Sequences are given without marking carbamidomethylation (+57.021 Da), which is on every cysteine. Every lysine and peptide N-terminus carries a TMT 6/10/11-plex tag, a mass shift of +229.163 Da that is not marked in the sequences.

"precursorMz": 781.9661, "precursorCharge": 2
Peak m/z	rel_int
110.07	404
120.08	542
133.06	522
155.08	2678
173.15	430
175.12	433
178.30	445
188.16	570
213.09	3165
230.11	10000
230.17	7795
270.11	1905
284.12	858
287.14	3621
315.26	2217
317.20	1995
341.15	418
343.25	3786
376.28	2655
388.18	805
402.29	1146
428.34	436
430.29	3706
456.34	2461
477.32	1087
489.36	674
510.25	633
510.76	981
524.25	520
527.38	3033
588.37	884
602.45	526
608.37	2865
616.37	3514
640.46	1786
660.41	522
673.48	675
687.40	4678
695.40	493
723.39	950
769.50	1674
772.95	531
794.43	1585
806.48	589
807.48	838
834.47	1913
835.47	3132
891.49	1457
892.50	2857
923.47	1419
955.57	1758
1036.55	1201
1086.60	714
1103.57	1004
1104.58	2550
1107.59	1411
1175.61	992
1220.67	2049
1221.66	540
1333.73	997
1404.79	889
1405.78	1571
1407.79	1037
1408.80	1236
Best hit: ILALEADMTK, 99%
Mods: only the fixed ones; Molecular formula: C64[13C]8H125N13[15N]2O20S; Calculated monoisotopic mass: 1561.9155 Da; Error: +1.4 ppm; Intensity explained: 37%; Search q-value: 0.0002; Observed mass: 1561.918 Da; Order not fixed by the main ion series: none
Assignments:
| m/z | ion |
|---|---|
| 230.17 | cleaved tag |
| 315.26 | a1 |
| 343.25 | b1 |
| 376.28 | y1 |
| 428.34 | a2 |
| 456.34 | b2 |
| 477.32 | y2 |
| 527.38 | b3 |
| 608.37 | y3 |
| 640.46 | b4 |
| 723.39 | y4 |
| 769.50 | b5 |
| 772.95 | prec-H2O(2+) |
| 794.43 | y5 |
| 923.47 | y6 |
| 955.57 | b7 |
| 1036.55 | y7 |
| 1086.60 | b8 |
| 1107.59 | y8 |
| 1220.67 | y9 |

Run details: Species in the dataset: Homo sapiens and Mus musculus. Protein digestion was performed with trypsin. MS2 fragmentation method: HCD.